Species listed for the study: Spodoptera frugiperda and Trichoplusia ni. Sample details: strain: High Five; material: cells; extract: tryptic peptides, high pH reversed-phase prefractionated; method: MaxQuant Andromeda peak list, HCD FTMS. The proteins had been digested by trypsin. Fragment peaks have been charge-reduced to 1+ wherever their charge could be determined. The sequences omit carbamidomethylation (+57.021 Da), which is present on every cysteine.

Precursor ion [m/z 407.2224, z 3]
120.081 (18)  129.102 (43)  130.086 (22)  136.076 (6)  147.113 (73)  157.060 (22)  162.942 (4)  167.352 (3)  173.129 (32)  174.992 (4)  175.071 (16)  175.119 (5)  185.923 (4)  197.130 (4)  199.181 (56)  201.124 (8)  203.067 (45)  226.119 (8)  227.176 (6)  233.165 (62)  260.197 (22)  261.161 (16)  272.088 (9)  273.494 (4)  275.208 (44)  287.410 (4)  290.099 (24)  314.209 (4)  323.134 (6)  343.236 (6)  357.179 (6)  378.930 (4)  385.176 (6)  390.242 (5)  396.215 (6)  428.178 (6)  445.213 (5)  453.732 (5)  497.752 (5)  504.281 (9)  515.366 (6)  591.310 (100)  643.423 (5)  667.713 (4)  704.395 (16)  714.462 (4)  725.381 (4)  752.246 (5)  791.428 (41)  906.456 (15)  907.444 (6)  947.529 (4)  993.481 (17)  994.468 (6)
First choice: LLSDSISNDKK (very strong)
PTMs: none
Chemical formula: C51H90N14O20
Calculated mass: 1218.6456 Da
Error: -0.2 ppm
Explained intensity: 68%
Backbone bonds with an ion: 8 of 10
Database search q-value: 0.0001
Peak identities: 129.102 y1-H2O | 130.086 y1-NH3 | 147.113 y1 | 173.129 LS-CO internal | 175.071 SD-CO internal | 199.181 a2 | 201.124 LS internal | 203.067 SD internal | 227.176 b2 | 272.088 SDS-H2O internal | 275.208 y2 | 290.099 SDS internal | 314.209 b3 | 396.215 y7++ | 445.213 y8-NH3++ | 453.732 y8++ | 504.281 y4 | 591.310 y5 | 704.395 y6 | 791.428 y7 | 906.456 y8 | 993.481 y9